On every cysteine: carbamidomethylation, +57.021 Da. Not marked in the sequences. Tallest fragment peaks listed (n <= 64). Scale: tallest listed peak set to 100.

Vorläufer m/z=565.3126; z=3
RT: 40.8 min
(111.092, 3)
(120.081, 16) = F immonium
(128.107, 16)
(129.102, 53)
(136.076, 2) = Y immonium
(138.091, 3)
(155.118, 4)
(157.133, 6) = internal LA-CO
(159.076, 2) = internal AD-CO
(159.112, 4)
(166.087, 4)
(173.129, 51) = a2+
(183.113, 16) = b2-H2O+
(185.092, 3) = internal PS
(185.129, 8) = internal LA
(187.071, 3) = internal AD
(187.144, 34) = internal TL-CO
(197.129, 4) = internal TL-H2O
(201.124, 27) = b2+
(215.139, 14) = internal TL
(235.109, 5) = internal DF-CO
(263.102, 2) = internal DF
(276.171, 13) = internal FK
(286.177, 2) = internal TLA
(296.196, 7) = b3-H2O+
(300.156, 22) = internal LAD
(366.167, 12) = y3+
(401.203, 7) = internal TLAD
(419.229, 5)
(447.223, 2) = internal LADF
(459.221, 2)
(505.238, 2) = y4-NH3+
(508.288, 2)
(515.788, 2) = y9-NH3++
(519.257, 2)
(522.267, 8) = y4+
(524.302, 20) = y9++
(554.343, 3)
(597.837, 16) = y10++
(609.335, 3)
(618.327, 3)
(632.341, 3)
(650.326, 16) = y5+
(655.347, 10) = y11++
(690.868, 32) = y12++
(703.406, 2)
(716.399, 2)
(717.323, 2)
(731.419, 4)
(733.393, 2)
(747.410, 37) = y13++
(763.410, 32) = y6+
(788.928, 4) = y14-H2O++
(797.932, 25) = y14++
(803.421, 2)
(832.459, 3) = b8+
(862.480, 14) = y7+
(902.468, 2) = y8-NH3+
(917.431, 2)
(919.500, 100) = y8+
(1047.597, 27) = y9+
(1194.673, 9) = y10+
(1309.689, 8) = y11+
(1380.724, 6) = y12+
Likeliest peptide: VTLADFKGVLQRPSY [0.99]
PTMs: none
Calculated mass: 1692.9199 Da
Mass error: -2.3 ppm
Bond coverage: 12 of 14
Protein match: Segment polarity protein dishevelled homolog DVL-3 (DVL3, Q92997)
Protein positions: 28-42
Organism: Homo sapiens
Observed mass: 1692.916 Da

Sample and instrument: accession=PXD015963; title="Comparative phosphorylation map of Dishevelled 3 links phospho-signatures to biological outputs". Derived from Homo sapiens. Sample conditions: strain: HEK293T; material: cells, anti-FLAG immunoprecipitate (DVL3 gel band); genotype: FLAG-DVL3 overexpression; treatment: CK1ε co-expression; extract: unenriched digest. The protease used was trypsin. Acquisition: HCD on LTQ Orbitrap Elite.